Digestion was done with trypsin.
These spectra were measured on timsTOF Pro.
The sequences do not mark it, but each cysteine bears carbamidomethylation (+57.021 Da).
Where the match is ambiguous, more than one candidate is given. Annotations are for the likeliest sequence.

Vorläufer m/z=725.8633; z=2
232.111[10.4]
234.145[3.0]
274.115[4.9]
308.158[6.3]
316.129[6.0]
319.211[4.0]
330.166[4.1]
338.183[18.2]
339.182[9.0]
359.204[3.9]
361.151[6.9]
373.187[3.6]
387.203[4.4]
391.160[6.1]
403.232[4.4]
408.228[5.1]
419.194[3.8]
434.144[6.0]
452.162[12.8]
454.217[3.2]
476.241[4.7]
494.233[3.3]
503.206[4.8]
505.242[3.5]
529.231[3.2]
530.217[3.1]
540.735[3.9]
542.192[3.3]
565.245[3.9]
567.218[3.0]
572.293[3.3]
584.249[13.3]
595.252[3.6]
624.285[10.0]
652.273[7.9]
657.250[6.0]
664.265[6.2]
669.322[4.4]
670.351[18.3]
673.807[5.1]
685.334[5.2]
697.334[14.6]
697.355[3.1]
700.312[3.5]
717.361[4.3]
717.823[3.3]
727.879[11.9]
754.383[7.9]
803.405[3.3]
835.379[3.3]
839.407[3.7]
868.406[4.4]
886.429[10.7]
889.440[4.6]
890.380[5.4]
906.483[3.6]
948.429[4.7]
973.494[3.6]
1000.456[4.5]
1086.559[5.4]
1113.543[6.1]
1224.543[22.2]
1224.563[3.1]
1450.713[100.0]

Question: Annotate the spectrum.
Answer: 338.183 is y2 +YR, 584.249 is y4 +MD, 697.334 is y5 +L, 948.429 is y7 +NH, 1224.543 is y9 +FE, 669.322 is y10++ +L, 754.383 is b6, 1113.543 is b9 +LMD, 567.218 is y4-NH3, 717.361 is prec-NH3++, 1450.713 is prec, 391.160 is internal FEN, 494.233 is internal ENHL

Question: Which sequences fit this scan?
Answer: LLFENHLMDYR (99%)

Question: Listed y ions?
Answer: y2, y4, y5, y7, y9 and y10.

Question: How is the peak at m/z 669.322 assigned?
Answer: Peak m/z 669.322 -> y10++: the last 10 residues (LFENHLMDYR), charge 2+.